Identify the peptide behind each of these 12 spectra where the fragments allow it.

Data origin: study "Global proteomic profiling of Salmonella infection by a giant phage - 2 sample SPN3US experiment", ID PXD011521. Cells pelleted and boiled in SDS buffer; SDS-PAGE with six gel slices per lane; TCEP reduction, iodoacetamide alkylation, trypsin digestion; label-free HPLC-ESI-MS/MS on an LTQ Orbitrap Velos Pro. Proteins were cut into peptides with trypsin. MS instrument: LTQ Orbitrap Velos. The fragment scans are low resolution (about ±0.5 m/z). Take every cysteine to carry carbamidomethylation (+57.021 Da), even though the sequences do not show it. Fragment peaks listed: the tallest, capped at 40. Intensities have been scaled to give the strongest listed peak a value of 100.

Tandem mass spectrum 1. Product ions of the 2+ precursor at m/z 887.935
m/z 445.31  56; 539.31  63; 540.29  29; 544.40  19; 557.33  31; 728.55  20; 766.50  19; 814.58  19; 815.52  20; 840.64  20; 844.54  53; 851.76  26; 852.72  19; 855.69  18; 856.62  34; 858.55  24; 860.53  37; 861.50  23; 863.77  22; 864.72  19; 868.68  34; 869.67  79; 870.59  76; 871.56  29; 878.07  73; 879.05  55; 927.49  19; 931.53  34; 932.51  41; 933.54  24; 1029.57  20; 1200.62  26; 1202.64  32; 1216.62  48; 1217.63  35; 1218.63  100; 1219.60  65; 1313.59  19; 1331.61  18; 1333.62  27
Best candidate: QLAEDPFNNW[Oxidation]VALNK
Estimated probability: 30%
Other possibilities: QLAEDP[Oxidation]FNNWVALNK (prob. 10%)
The site of the modification is ambiguous.
Annotation (first sequence): y10 1218.63 | y10 isotope 1219.60 | b5-H2O 539.31 | y4 445.31 | y7 860.53 | b5 557.33 | y11 1333.62 | y10-H2O 1200.62 | y7 isotope 861.50 | b9 1029.57 | y5 544.40 | b11-NH3 1313.59

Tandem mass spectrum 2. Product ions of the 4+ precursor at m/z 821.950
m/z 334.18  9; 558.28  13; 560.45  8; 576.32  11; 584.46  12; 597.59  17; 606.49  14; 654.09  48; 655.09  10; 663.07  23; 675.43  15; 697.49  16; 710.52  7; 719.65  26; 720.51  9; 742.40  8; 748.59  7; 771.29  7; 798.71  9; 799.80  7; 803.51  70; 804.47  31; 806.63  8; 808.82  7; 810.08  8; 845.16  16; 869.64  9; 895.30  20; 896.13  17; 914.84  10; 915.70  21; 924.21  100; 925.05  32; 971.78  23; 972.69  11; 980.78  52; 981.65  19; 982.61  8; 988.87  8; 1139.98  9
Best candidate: LTQQILTALQTLLGTNNVAVSIDAVHYCVK via the M+1 peak
Estimated probability: 80%
Annotation: y17^2 924.21 | y18^2 980.78 | y18^3 654.09 | b13^2 or y20-H2O^3 719.65 | b12^2 663.07 | y15^2 845.16 | b6 697.49 | b11^2 606.49 | b5 584.46 | b8 869.64 | b15^2 798.71

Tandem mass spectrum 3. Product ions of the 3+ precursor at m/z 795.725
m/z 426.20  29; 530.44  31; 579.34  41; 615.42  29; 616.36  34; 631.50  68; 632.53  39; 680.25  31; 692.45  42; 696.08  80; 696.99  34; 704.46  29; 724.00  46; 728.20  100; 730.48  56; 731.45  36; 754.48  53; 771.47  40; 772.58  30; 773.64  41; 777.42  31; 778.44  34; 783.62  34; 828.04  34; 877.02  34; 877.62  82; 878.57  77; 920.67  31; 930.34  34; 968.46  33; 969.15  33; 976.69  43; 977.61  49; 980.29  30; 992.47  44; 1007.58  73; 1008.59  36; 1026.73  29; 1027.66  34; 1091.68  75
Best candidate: QATAAVM[Oxidation]VSMDDTAVFVTVVGQK via the M+1 peak
Estimated probability: 50%
Other possibilities: QATAAVM[Oxidation]VSMDDTAVFVTVVGQ[Deamidated]K (prob. 15%); QATAAVMVSM[Oxidation]DDTAVFVTVVGQ[Deamidated]K (prob. 10%); Q[Deamidated]ATAAVM[Oxidation]VSMDDTAVFVTVVGQK (prob. 5%)
Annotation (first sequence): y8 877.62 | y6 631.50 | y7 730.48 | b15^2 754.48 | b19^2 977.61 | y9 976.69 | b16^2 828.04 | y5 530.44 | b5-NH3 426.20

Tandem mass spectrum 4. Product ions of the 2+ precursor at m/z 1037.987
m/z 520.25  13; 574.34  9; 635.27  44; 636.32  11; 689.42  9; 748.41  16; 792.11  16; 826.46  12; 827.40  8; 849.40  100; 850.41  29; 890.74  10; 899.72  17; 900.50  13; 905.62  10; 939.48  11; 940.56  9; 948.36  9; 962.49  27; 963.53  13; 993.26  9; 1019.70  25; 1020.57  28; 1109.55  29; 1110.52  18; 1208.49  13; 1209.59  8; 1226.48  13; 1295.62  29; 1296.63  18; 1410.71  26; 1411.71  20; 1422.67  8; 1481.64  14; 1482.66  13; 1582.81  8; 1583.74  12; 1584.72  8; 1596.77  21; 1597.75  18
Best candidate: LYTTN[Deamidated]ADGEFITIDTASNK
Estimated probability: 85%
Residues the ladder does not order: L1-T4, G8-E9, T15-K19
Annotation: y8 849.40 | y6 635.27 | y12 1295.62 | y10 1109.55 | y8 isotope 850.41 | y9 962.49 | y13 1410.71 | y15 1596.77 | y13 isotope 1411.71 | y10 isotope 1110.52 | y12 isotope 1296.63 | y15 isotope 1597.75 | y7 748.41 | y14 1481.64 | b11-H2O 1208.49 | y5 520.25 | y9 isotope 963.53 | b11 1226.48 | y14 isotope 1482.66 | y6 isotope 636.32 | b9-H2O 948.36 | b13-H2O 1422.67

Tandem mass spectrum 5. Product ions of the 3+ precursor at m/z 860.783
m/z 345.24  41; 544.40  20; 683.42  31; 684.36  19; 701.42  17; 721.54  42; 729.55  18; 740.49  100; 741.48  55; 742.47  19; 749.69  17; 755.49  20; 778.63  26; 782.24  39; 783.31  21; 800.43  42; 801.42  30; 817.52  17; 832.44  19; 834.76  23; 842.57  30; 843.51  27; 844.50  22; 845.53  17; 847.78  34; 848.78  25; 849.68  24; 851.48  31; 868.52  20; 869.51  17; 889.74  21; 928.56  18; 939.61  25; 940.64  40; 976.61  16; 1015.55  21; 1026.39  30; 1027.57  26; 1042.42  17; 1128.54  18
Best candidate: Q[Deamidated]WWQAVSGALAELLSAQPVAQPTK
Estimated probability: 75%
Other possibilities: QWWQ[Deamidated]AVSGALAELLSAQPVAQPTK (prob. 15%)
The site of the modification is ambiguous.
Annotation (first sequence): y7 740.49 | y7 isotope 741.48 | b6 800.43 | b13^2 721.54 | y3 345.24 | y19^2 940.64 | y17^2 847.78 | y8-NH3 851.48 | y9 939.61 | b9 1015.55 | y8 868.52 | y5 544.40 | b10 1128.54 | b5 701.42

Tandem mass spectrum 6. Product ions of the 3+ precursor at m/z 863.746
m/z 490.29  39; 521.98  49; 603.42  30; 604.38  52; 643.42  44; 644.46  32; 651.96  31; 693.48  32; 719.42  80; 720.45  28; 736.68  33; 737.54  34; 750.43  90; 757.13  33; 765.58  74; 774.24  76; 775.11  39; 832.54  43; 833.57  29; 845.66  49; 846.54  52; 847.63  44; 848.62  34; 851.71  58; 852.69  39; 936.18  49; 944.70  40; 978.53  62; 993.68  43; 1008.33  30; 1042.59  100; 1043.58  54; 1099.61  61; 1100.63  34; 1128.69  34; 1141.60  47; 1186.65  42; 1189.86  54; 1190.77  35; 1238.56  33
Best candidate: DRGDTYN[Deamidated]GQFFTSGPLIDGVLGMK
Estimated probability: 35%
Other possibilities: DRGDTYNGQ[Deamidated]FFTSGPLIDGVLGMK (prob. 5%)
The site of the modification is ambiguous.
Annotation (first sequence): y10 1042.59 | y7 719.42 | b14^2 774.24 | y11 1099.61 | y10 isotope 1043.58 | y6 604.38 | b17^2 936.18 | b18^2 993.68 | y8 832.54 | y12 1186.65 | y11 isotope 1100.63 | b11^2 651.96 | b9 1008.33 | y8 isotope 833.57 | y7 isotope 720.45

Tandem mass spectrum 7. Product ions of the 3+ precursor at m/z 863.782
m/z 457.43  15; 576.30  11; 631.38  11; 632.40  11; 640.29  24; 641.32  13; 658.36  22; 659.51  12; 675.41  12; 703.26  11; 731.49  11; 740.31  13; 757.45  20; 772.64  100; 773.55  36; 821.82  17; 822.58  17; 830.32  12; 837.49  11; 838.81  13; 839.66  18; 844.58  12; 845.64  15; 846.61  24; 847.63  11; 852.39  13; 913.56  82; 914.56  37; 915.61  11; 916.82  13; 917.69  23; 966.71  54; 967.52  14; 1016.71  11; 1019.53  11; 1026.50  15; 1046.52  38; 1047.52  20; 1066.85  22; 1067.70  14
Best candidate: DDNITVVW[Trp->Kynurenin]VPGAYELPLATEALAK
Estimated probability: 40%
Annotation: y15^2 772.64 | y9 913.56 | y18^2 966.71 | b9 1046.52 | y9 isotope 914.56 | b6-H2O 640.29 | b6 658.36 | y20^2 1066.85 | b9 isotope 1047.52 | b7 757.45 | y10 1026.50 | y9^2 457.43 | b6 isotope 659.51 | y6 632.40

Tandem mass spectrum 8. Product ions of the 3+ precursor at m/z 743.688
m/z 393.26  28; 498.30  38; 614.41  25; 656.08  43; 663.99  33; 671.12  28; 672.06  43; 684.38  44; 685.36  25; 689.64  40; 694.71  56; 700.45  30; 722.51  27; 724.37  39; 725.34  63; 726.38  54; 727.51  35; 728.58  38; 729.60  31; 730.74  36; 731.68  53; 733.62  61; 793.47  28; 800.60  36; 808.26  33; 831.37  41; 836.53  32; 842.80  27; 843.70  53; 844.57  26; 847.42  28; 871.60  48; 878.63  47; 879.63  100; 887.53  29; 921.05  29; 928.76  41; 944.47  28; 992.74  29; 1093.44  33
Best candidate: FPQVAATGDGP[Oxidation]DIIFWAHDR
Estimated probability: 50%
Other possibilities: FPQVAATGDGPDIIFW[Oxidation]AHDR (prob. 15%)
The site of the modification is ambiguous.
Annotation (first sequence): y16^2 879.63 | y5 684.38 | y11^2 672.06 | y6 831.37 | y4 498.30 | y14^2 808.26 | b9 887.53 | y7 or b10 944.47 | b6 614.41 | y5 isotope 685.36

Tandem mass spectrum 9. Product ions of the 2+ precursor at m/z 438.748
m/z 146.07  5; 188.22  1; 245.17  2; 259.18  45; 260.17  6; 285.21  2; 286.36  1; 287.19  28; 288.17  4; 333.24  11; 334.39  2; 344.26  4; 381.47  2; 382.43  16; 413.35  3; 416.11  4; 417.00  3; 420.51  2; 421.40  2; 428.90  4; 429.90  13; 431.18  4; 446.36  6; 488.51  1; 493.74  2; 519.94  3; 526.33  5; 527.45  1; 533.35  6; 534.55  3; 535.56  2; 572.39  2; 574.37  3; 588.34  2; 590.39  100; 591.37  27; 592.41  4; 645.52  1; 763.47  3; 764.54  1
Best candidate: unassigned

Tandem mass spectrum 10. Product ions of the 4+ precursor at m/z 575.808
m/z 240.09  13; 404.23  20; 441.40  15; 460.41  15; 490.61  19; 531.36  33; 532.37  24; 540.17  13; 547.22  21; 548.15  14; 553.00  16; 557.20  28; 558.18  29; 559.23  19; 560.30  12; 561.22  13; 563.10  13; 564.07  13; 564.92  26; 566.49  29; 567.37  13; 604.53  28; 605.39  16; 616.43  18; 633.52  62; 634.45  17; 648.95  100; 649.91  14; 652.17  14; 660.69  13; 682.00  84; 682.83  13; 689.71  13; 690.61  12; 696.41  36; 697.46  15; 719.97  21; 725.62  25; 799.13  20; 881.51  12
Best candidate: [Acetyl]-TNVPHIFAIGDIVGQPMLAHK
Estimated probability: 70%
Annotation: y18^3 648.95 | y19^3 682.00 | y12^2 633.52 | y6 696.41 | b11^2 604.53 | y14^2 725.62 | y10^2 or b10^2 547.22 | y20^3 719.97 | y15^2 799.13 | y8^2 441.40 | y6 isotope 697.46 | y13^3 460.41 | b2-H2O 240.09 | y8 881.51

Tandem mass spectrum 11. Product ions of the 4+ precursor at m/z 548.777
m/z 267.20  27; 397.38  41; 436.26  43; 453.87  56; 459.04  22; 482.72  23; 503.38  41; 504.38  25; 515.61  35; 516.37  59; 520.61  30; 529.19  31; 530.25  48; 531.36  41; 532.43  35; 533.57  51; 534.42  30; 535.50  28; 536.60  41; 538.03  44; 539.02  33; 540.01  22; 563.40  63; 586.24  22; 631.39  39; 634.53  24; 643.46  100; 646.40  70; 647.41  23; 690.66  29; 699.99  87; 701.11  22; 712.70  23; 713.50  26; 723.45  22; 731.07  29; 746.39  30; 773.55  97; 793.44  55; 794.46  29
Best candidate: HNIAPIFICPPNADDDLLR via the M+1 peak
Estimated probability: 99%
Residues the ladder does not order: H1-A4, P10-A13, D16-R19
Annotation: y11^2 643.46 | y13^2 773.55 | y12^2 699.99 | b6 646.40 | y10^2 563.40 | y4 516.37 | b8^2 453.87 | b7 793.44 | b4 436.26 | b7^2 397.38 | y5 631.39 | y6 746.39 | b7 isotope 794.46 | b5^2 267.20 | y11-H2O^2 634.53 | b6 isotope 647.41 | b13^2 723.45

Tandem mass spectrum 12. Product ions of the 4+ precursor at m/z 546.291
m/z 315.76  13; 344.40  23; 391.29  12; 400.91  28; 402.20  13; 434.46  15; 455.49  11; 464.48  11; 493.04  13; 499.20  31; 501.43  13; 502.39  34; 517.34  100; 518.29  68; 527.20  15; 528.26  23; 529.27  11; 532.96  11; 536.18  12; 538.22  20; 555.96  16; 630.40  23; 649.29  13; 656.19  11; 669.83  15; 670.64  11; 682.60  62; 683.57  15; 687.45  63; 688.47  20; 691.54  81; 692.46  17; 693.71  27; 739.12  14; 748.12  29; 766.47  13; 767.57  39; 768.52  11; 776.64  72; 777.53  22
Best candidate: TQESTLVHALETALGIDQVR via the M+1 peak
Estimated probability: 90%
Residues the ladder does not order: T1-T12, Q18-R20
Annotation: y4 517.34 | b13^2 691.54 | b15^2 776.64 | y6 687.45 | b13-H2O^2 682.60 | b15-H2O^2 767.57 | b14^2 748.12 | y7^2 400.91 | y5 630.40 | y6^2 344.40 | y6 isotope 688.47 | y3 402.20 | b12^2 656.19